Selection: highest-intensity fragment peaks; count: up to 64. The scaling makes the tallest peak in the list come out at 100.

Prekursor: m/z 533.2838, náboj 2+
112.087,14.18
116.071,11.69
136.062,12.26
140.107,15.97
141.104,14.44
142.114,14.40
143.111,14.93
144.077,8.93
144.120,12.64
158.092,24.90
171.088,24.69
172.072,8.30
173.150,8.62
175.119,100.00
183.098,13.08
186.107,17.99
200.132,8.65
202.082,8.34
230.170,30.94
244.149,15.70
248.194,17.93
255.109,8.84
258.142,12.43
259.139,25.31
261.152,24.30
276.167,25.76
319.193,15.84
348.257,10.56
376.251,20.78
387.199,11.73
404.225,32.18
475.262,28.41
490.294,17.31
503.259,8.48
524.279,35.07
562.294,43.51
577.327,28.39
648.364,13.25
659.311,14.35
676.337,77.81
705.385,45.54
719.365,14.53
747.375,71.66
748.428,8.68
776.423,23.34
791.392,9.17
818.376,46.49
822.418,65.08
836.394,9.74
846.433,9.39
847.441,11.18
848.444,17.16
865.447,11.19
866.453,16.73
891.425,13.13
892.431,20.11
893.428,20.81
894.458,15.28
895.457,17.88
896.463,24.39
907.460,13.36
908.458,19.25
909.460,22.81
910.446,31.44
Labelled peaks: immonium R-NH3 = 112.087, y1-NH3 = 158.092, y1 = 175.119, precursor-H2O++ = 524.279, b3 = 577.327, b4 = 648.364, a5 = 748.428, b5 = 776.423
Candidates, best first:
  [TMTpro]-GSQAQDR	0.90
Modifications: a TMTpro tag on the N-terminus
Elemental formula: C36[13C]7H73N13[15N]2O16
Calculated monoisotopic mass: 1064.5535 Da
Mass error: -0.4 ppm
Matched intensity: 18%
Bonds covered: 4 of 6
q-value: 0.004
Taxon: Homo sapiens
Precursor neutral mass: 1064.553 Da

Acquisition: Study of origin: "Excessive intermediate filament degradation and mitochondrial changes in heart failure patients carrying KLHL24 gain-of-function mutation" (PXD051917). Species: Homo sapiens. Proteins were subjected to digestion with trypsin. Precursors were fragmented using HCD; instrument: Orbitrap Exploris 480.